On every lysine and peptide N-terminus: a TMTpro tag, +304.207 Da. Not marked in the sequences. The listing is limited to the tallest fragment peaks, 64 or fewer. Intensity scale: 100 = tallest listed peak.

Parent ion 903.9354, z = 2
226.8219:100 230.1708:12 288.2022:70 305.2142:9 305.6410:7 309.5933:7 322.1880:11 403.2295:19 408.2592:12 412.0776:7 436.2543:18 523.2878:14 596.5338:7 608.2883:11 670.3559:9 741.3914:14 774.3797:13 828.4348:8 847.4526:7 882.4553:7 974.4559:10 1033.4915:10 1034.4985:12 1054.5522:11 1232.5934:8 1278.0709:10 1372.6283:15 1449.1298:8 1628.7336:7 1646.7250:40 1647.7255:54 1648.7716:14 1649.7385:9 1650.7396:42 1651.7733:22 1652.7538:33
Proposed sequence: MSFAYEAQGDDLR - 99%
PTMs: only the fixed ones
Theoretical neutral mass: 1805.8579 Da
Error: -0.9 ppm
Share of listed intensity explained: 31%
Backbone bonds with an ion: 8 of 12
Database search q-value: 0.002
Protein: Uncharacterized protein (Bd3761, Q6MH04)
Location: 116-128
Species: Bdellovibrio bacteriovorus
Residues the ladder does not order: Y5-E6, A7-Q8, G9-D10, L12-R13
Annotated peaks: 288.2022 -> y2, 305.2142 -> intact tag, 403.2295 -> y3, 408.2592 -> a1, 436.2543 -> b1, 523.2878 -> b2, 670.3559 -> b3, 741.3914 -> b4, 774.3797 -> y7, 1033.4915 -> b6, 1034.4985 -> b6 isotope, 1232.5934 -> b8

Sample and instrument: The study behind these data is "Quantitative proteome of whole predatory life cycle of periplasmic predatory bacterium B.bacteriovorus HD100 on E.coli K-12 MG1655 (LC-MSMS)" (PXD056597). The specimen is from Bdellovibrio bacteriovorus HD100. Conditions of this sample: strain: HD100 and K-12 MG1655; material: cell pellet; genotype: wild type; medium: Ca/HEPES buffer. The proteins had been digested by trypsin. Source instrument: Orbitrap Fusion Lumos.